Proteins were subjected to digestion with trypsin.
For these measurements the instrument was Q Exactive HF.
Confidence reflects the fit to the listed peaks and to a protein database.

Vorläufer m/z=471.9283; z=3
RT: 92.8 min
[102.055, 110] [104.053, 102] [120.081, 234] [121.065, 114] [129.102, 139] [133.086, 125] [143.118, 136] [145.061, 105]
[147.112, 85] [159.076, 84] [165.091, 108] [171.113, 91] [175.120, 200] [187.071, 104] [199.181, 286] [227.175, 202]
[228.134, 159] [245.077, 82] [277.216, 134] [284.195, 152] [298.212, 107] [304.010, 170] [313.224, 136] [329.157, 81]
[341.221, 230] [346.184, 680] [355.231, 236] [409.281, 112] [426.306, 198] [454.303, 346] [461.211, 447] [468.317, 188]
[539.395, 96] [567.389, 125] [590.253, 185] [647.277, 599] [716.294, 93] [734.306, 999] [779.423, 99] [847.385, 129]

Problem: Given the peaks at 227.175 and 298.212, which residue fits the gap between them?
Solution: They sit 71.037 apart, and that matches alanine (A) (residue mass 71.037).

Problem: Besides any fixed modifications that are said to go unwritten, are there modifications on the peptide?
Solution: No, none to report.

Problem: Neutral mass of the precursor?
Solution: 1412.763 Da, found by subtracting 1.00728 from the m/z and multiplying the difference by 3.

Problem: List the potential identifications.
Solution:
#1 ILAVGLISGEDGNR | 0.99

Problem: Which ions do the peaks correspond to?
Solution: 175.12 (y(1)), 346.18 (y(3)), 461.21 (y(4)), 590.25 (y(5)), 647.28 (y(6)), 734.31 (y(7)), 847.39 (y(8)), 227.18 (b(2)), 298.21 (b(3)), 454.30 (b(5)), 567.39 (b(6)), 329.16 (y(3)-NH3), 716.29 (y(7)-H2O), 199.18 (a(2)), 426.31 (a(5)), 539.40 (a(6)), 143.12 (internal-AV-CO), 145.06 (internal-SG), 159.08 (internal-GE-CO), 171.11 (internal-AV), 187.07 (internal-GE), 228.13 (internal-AVG), 245.08 (internal-ED), 284.20 (internal-LAV), 341.22 (internal-LAVG), 102.06 (imm. E)

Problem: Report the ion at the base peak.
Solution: The peak at m/z 734.306 is y(7): the last 7 residues (SGEDGNR), charge 1+.

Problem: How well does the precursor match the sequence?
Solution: With a calculated m/z of 471.9281, the error comes to +0.5 ppm.